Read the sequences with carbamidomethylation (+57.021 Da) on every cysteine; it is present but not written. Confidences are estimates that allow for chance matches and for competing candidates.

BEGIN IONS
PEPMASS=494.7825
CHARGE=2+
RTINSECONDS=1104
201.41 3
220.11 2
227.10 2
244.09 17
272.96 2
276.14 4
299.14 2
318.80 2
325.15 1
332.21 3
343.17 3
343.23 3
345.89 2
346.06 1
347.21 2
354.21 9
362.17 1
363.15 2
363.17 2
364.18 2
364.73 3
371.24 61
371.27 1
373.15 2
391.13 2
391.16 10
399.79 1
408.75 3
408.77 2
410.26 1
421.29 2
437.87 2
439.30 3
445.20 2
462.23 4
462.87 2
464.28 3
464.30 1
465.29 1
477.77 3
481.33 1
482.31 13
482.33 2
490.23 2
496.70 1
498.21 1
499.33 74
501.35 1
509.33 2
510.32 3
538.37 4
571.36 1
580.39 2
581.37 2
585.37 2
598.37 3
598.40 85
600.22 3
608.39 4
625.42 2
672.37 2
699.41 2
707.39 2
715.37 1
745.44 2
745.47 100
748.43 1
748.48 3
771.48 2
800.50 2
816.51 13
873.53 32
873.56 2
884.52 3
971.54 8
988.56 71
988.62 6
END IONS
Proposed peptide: DGAFVKPVR (confidence 99%)
Chemical formula: C45H73N13O12 | Monoisotopic mass: 987.5502 Da | Intensity explained: 69% | Backbone bonds with an ion: 7 of 8 | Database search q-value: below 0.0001 | From protein: Isocitrate lyase (CCNA_01841, A0A0H3C983) | Protein's organism: Caulobacter vibrioides | Observed mass: 987.550 Da | Order taken from the database: V8-R9
Fragment ions: b3 (244.09), int GAF (276.14), y3-NH3 (354.21), y6-NH3^2 (364.73), y3 (371.24), b4-H2O (373.15), b4 (391.16), y7^2 (408.75), a5 (462.23), y4-NH3 (482.31), b5 (490.23), y4 (499.33), y5-NH3 (581.37), y5 (598.40), b7 (715.37), y6 (745.47), y7 (816.51), y8 (873.53)

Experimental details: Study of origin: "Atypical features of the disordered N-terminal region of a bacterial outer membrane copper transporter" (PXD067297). Taxon: Caulobacter vibrioides NA1000. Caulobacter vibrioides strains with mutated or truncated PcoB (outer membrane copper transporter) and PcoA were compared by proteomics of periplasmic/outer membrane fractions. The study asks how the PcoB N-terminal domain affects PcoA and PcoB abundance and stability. Sample conditions: strain: NA1000; medium: PYE. The peptides result from digestion with trypsin. Spectra were acquired on timsTOF Pro.